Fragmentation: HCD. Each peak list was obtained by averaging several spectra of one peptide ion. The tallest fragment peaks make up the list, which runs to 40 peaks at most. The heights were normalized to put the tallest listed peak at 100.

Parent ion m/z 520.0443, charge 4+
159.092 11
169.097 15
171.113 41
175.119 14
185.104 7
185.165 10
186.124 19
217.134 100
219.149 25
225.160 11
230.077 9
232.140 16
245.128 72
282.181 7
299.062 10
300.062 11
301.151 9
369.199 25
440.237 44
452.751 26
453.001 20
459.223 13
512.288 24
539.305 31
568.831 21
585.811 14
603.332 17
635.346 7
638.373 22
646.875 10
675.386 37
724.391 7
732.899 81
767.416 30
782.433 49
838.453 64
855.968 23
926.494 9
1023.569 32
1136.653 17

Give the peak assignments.
232.14 (y2 +RG), 1023.57 (y10), 512.29 (y10++), 1136.65 (y11 +I), 568.83 (y11++), 646.88 (y13++ +GV), 675.39 (y14++ +G), 732.90 (y15++ +D), 782.43 (y16++ +V), 855.97 (y17++ +F), 603.33 (y18+++ +P), 452.75 (y18++++), 171.11 (b2 +IG), 724.39 (y15-NH3++), 767.42 (b8-H2O), 217.13 (int. PF-CO), 230.08 (int. DGG), 245.13 (int. PF), 459.22 (int. PFVD), 453.00 (y18++++ isotope)

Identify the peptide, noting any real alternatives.
IGVPFVDGGVIKAEVVAHGRG [firm]